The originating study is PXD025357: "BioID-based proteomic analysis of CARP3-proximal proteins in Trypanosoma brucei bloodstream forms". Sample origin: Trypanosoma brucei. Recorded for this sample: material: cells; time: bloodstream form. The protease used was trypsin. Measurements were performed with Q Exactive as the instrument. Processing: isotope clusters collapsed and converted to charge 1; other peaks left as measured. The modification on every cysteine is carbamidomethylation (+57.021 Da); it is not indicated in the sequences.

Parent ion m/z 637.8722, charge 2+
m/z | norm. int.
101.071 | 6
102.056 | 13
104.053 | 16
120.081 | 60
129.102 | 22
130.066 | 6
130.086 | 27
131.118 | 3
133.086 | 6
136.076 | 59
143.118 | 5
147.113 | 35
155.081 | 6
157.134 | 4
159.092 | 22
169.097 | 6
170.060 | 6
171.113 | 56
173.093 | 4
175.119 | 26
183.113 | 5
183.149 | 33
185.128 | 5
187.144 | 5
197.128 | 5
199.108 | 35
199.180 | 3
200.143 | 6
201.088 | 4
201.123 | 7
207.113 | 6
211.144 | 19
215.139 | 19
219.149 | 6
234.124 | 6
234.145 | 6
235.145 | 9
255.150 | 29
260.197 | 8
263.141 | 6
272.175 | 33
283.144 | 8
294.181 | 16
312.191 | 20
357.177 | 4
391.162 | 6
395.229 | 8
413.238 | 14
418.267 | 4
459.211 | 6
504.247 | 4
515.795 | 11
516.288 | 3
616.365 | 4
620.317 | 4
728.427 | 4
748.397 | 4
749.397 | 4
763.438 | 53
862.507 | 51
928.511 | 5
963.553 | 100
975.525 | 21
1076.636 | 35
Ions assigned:
* 147.113 = y1
* 260.197 = y2
* 616.365 = y5
* 763.438 = y6
* 862.507 = y7
* 963.553 = y8
* 1076.636 = y9
* 199.108 = b2
* 312.191 = b3
* 413.238 = b4
* 129.102 = y1-H2O
* 130.086 = y1-NH3
* 294.181 = b3-H2O
* 395.229 = b4-H2O
* 171.113 = a2
* 183.113 = int TV-H2O
* 183.149 = int PL-CO
* 187.144 = int LT-CO
* 197.128 = int LT-H2O
* 201.123 = int TV
* 211.144 = int PL
* 215.139 = int LT
* 357.177 = int NEL
* 391.162 = int FNE
* 504.247 = int FNEL
* 102.056 = Imm-E
* 120.081 = Imm-F
Peptide matches: {"TPLTVFNELIK": "99%"}
Elemental formula: C60H99N13O17
Calculated mass: 1273.7282 Da
Mass error: +1.3 ppm
Bond coverage: 7 of 10
Protein match: Uncharacterized protein (Tb11.01.4370, Q382S8)
Location: 741-751
Taxon: Trypanosoma brucei
Neutral mass: 1273.730 Da